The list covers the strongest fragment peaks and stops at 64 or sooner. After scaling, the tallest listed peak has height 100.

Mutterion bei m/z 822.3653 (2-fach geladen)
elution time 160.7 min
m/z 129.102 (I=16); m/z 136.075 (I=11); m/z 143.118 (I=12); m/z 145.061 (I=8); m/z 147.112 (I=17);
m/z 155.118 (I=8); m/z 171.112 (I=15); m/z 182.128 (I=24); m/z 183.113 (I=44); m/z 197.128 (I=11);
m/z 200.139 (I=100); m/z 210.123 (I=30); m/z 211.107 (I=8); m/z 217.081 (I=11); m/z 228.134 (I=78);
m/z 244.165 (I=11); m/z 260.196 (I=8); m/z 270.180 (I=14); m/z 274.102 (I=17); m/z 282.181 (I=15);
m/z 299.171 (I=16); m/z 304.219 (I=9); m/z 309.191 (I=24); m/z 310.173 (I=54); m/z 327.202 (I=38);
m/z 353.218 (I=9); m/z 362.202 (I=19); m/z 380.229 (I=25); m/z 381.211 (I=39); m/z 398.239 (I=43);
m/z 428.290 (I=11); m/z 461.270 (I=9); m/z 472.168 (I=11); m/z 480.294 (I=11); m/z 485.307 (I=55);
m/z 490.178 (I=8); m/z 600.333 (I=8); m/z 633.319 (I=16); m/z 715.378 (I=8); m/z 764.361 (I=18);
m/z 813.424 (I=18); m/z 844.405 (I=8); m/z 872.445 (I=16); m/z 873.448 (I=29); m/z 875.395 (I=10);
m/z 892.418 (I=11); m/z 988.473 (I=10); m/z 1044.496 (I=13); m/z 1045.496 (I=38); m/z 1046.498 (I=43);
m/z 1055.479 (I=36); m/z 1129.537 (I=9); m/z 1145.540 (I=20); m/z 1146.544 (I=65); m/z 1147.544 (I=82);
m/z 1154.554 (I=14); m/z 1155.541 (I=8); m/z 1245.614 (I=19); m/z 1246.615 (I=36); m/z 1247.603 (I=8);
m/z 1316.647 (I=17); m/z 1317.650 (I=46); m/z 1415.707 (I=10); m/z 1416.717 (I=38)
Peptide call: SGESEVYQMGDVSQK (prob. 90%)
Modifications: none; Chemical formula: C67H106N18O28S; Share of listed intensity explained: 15%; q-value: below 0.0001; Taxon: Callithrix jacchus
What each peak is: 129.102 is y1-H2O, 136.075 is imm. Y, 145.061 is b2, 147.112 is y1, 274.102 is b3, 362.202 is y3, 461.270 is y4, 472.168 is b5-H2O, 490.178 is b5, 633.319 is y6, 764.361 is y7, 875.395 is y8-NH3, 892.418 is y8, 1055.479 is y9, 1154.554 is y10
Probably mixed in: QVVAVTGDGTNDGPALK (2+), giving 228.134 is b2, 260.196 is y2, 327.202 is b3, 398.239 is b4, 485.307 is y5, 600.333 is y6, 872.445 is y9, 1044.496 is y11, 1145.540 is y12

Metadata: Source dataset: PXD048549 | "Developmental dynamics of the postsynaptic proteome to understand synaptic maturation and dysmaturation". Organisms in this study: Callithrix jacchus and Mus musculus. Recorded for this sample: health: normal; time: adult; extract: postsynaptic density fraction. The sample was digested using trypsin. For these measurements the instrument was Q Exactive HF-X and fragmentation was done by HCD.